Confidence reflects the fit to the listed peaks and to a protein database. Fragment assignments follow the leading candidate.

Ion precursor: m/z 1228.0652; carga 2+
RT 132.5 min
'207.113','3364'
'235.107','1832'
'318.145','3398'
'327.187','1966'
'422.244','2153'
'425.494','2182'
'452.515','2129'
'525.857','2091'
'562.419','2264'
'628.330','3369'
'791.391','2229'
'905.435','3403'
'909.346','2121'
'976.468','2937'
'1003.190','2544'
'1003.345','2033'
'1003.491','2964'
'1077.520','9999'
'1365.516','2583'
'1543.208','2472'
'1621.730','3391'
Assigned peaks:
* 628.330 = y6+
* 791.391 = y7+
* 905.435 = y8+
* 976.468 = y9+
* 1077.520 = y10+
* 1621.730 = y15+
* 235.107 = b2+
* 318.145 = b3-H2O+
* 207.113 = a2+
Possible identities:
1. SFTIGDNVDSDNITANYDN(-nh3)GVLK, 35%
2. other, 65%
Precursor neutral mass: 2454.116 Da

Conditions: Material from Chlorobaculum tepidum TLS was analysed. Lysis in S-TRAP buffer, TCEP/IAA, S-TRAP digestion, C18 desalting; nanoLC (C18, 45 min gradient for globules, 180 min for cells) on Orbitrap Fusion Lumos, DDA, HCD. The sample: material: whole cell lysate; time: 40 hours post incubation. enzyme=trypsin. Fragmentation mode: HCD.